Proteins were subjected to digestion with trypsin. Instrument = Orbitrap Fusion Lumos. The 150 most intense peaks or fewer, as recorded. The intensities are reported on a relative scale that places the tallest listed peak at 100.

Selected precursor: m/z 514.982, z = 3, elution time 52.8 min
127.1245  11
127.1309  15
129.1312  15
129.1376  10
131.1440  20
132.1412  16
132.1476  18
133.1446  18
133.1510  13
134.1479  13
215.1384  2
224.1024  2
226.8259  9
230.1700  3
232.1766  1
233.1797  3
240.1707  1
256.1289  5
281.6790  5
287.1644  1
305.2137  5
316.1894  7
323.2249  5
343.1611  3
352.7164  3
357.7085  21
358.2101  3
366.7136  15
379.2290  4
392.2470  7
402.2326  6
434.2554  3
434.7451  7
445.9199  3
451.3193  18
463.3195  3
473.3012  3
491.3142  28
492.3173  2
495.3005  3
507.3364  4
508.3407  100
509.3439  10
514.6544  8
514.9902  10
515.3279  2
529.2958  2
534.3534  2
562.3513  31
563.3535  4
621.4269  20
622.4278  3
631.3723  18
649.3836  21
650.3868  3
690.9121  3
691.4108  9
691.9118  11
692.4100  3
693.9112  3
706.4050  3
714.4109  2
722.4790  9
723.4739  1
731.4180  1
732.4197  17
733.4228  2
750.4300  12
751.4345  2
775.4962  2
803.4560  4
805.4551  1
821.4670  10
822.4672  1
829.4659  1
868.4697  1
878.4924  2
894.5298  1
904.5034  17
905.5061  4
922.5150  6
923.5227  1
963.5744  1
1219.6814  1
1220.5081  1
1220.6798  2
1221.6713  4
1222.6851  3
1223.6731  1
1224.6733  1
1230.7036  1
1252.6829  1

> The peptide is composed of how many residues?
Length: 10 residues.

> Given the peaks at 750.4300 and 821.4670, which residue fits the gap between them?
The gap equals 71.0370 and corresponds to alanine (A), which has a residue mass of 71.0371.

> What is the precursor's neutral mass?
Mass (neutral) 1541.924 Da, computed as (m/z − 1.00728) × 3.

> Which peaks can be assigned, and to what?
[(127.1245, "tag reporter"), (127.1309, "tag reporter"), (129.1312, "tag reporter"), (129.1376, "tag reporter"), (131.1440, "tag reporter"), (132.1412, "tag reporter"), (132.1476, "tag reporter"), (133.1446, "tag reporter"), (133.1510, "tag reporter"), (134.1479, "tag reporter"), (215.1384, "int(TL)"), (305.2137, "intact tag"), (392.2470, "b1"), (451.3193, "y1"), (463.3195, "a2"), (473.3012, "b2-H2O"), (491.3142, "b2"), (492.3173, "b2 iso1"), (508.3407, "y2"), (509.3439, "y2 iso1"), (534.3534, "a3"), (562.3513, "b3"), (563.3535, "b3 iso1"), (621.4269, "y3"), (622.4278, "y3 iso1"), (631.3723, "b4-H2O"), (649.3836, "b4"), (650.3868, "b4 iso1"), (722.4790, "y4"), (732.4197, "b5-H2O"), (733.4228, "b5-H2O iso1"), (750.4300, "b5"), (751.4345, "b5 iso1"), (775.4962, "y5-H2O"), (803.4560, "b6-H2O"), (821.4670, "b6"), (822.4672, "b6 iso1"), (904.5034, "b7-H2O"), (905.5061, "b7-H2O iso1"), (922.5150, "b7"), (923.5227, "b7 iso1"), (963.5744, "y7-H2O")]

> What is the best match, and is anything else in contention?
1) [TMTpro]-SVASTATLGK[TMTpro]	secure, 99%

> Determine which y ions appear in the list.
y1, y2, y3 and y4.

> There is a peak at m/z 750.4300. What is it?
m/z 750.4300, ion b5, the first 5 residues (SVAST), charge 1+.

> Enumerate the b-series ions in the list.
b1, b2, b3, b4, b5, b6 and b7.